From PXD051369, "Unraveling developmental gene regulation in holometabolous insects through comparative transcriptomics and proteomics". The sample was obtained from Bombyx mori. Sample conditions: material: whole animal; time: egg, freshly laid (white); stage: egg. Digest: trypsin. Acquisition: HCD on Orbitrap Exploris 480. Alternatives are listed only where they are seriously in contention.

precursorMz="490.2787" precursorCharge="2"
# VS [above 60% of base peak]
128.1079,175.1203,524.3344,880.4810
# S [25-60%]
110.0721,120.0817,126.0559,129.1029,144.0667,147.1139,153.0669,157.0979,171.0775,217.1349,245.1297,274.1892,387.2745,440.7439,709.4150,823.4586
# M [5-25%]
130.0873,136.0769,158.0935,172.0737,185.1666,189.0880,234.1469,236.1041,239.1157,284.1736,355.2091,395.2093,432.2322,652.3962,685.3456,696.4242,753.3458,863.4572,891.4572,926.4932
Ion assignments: y1 +R (175.12), y2 +V (274.19), y3 +I (387.27), y4 +H (524.33), y5 +Q (652.40), y6 +G (709.42), y6++ (355.21), y7 +N (823.46), y8 +G (880.48), y8++ (440.74), b2 +VG (157.10), y1-NH3 (158.09), y8-NH3 (863.46), y8-NH3++ (432.23), a2 (129.10), int GN (172.07), immonium H (110.07)
Peptide call: VGNGQHIVR (prob. 0.99)
Modifications: none; Calculated mass: 978.5359 Da; Precursor error: +7.1 ppm; Bonds covered: 8 of 8; Peptide ends: one end was not made by the enzyme; Order not fixed by the main ion series: none